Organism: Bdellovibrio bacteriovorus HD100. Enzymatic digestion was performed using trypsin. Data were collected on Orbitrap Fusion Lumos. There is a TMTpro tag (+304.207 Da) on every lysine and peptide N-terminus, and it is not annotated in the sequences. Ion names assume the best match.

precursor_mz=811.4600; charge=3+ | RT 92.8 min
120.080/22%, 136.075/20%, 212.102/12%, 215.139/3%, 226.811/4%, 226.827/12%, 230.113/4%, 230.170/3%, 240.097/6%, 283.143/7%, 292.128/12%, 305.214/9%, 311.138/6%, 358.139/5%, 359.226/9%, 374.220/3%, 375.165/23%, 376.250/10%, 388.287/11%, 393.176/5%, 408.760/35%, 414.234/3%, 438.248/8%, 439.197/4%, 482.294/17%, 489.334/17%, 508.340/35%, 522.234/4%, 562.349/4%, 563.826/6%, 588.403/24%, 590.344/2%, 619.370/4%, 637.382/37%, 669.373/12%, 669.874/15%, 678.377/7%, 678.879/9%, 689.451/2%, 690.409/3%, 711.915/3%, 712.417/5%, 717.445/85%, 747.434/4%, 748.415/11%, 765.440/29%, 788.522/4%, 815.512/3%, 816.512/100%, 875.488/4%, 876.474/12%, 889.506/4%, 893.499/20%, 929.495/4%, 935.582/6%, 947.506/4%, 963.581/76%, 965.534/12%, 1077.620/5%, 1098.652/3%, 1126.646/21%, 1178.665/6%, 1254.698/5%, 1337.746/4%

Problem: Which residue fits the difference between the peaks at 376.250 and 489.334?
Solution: The residue matching the gap of 113.084 is leucine or isoleucine (L/I), residue mass 113.084.

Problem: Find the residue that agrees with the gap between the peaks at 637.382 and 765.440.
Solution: The distance between the peaks is 128.058, which fits the residue mass of glutamine (Q), 128.059.

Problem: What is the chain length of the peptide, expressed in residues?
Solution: It has 16 residues.

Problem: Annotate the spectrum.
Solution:
508.340: y2 +KG
637.382: y3 +E
765.440: y4 +Q
893.499: y5 +Q
1077.620: y7 +LA
1178.665: y8 +T
376.250: b1 +A
489.334: b2 +L
588.403: b3 +V
717.445: b4 +E
816.512: b5 +V
963.581: b6 +F
1126.646: b7 +Y
1254.698: b8 +Q
619.370: y3-H2O
747.434: y4-H2O
748.415: y4-NH3
374.220: y4-H2O²⁺
875.488: y5-H2O
876.474: y5-NH3
438.248: y5-H2O²⁺
947.506: y6-NH3
1337.746: b9-H2O
689.451: a4
788.522: a5
935.582: a6
1098.652: a7
212.102: int. QT-H2O
215.139: int. TL
230.113: int. QT
283.143: int. FY-CO
292.128: int. YQ
311.138: int. FY
375.165: int. YQT-H2O
393.176: int. YQT
414.234: int. QTLA
439.197: int. FYQ
562.349: int. EK
690.409: int. QEK
120.080: immonium F
136.075: immonium Y
305.214: intact tag

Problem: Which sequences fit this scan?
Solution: ALVEVFYQTLAQQEKG
P(correct): 0.99

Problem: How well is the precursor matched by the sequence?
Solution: We calculate m/z 811.4609, so the error is -1.1 ppm.